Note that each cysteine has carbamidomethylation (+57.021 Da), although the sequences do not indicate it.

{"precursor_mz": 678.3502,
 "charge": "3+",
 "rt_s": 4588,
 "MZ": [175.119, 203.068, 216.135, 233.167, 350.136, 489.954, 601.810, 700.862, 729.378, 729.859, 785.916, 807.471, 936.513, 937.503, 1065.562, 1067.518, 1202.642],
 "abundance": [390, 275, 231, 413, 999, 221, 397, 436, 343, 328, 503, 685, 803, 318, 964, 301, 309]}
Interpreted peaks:
b3: 350.14
y9: 1065.56
y8: 936.51
y7: 807.47
y14^2: 785.92
y12^2: 700.86
y10^2: 601.81
y1: 175.12
y13^2: 729.38
b2: 203.07
Proposed peptides: {"SDFILGPTHEETFTAIVR": "near certain"}
Molecular formula: C92H141N23O29; Monoisotopic mass: 2032.0266 Da; Intensity explained: 73%; Taxon: Streptococcus pneumoniae

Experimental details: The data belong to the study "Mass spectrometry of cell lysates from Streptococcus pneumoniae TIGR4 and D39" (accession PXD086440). The study's record names Streptococcus pneumoniae TIGR4 and Streptococcus pneumoniae D39. Digestion: trypsin. The instrument was Q Exactive HF.